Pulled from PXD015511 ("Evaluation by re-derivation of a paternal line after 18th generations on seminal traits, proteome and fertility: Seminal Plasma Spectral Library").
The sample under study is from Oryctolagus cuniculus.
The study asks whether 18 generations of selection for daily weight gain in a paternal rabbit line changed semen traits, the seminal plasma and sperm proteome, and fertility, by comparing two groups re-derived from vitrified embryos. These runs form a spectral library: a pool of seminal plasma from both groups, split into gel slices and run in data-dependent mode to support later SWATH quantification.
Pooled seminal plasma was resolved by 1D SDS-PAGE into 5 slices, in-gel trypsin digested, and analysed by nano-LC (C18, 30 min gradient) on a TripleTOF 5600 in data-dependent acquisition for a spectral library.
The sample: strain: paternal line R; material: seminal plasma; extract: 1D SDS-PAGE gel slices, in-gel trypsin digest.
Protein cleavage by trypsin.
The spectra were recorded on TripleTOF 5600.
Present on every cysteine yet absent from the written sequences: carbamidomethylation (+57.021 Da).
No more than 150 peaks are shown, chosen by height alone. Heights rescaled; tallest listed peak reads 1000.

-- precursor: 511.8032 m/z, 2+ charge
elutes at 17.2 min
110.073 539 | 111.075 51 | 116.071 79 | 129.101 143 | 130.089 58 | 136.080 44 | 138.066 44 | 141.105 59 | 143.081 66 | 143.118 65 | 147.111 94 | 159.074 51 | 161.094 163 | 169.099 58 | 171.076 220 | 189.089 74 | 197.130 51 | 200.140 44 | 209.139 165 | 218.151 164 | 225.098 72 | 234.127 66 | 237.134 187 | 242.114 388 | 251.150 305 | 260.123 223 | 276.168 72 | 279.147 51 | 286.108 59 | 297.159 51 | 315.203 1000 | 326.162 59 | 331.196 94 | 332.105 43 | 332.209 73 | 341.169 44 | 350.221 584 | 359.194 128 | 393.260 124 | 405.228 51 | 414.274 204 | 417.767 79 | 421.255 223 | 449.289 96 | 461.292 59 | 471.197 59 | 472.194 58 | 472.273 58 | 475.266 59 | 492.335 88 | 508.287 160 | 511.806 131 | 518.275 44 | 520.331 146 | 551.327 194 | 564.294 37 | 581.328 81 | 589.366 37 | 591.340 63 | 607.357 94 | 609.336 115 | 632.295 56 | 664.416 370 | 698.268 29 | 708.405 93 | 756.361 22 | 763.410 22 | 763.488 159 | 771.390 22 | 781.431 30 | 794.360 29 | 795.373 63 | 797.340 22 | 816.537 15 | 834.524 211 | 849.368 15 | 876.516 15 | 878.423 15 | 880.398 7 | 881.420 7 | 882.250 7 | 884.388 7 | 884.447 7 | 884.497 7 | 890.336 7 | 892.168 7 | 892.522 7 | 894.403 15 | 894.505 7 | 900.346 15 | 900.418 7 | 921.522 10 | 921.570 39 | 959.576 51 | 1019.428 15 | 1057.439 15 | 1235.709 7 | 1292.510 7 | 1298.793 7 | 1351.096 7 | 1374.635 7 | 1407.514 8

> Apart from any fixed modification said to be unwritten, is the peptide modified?
No, none to report.

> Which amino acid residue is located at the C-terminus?
K, lysine.

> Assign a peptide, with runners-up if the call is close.
1. TSAVIHVPAK (0.99)

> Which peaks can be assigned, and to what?
110.07 [imm. H] | 111.08 [imm. H iso1] | 130.09 [y1-NH3] | 147.11 [y1] | 161.09 [a2] | 169.10 [internal PA] | 171.08 [b2-H2O] | 189.09 [b2] | 197.13 [internal VP] | 200.14 [y2-H2O] | 209.14 [internal HV-CO] | 218.15 [y2] | 237.13 [internal HV] | 242.11 [b3-H2O] | 251.15 [internal IH] | 260.12 [b3] | 276.17 [y5^2] | 315.20 [y3] | 331.20 [a4] | 350.22 [internal VIH] | 359.19 [b4] | 405.23 [internal HVPA] | 414.27 [y4] | 417.77 [y8^2] | 421.26 [internal AVIH] | 449.29 [internal VIHV] | 472.27 [b5] | 511.81 [precursor^2] | 551.33 [y5] | 609.34 [b6] | 664.42 [y6] | 708.41 [b7] | 763.49 [y7] | 834.52 [y8] | 921.57 [y9]

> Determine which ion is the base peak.
That's y3 at m/z 315.203, in other words the last 3 residues (PAK), charge 1+.

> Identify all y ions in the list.
y1, y2, y3, y4, y5, y6, y7, y8 and y9.

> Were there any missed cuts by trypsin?
Missed cleavages: none.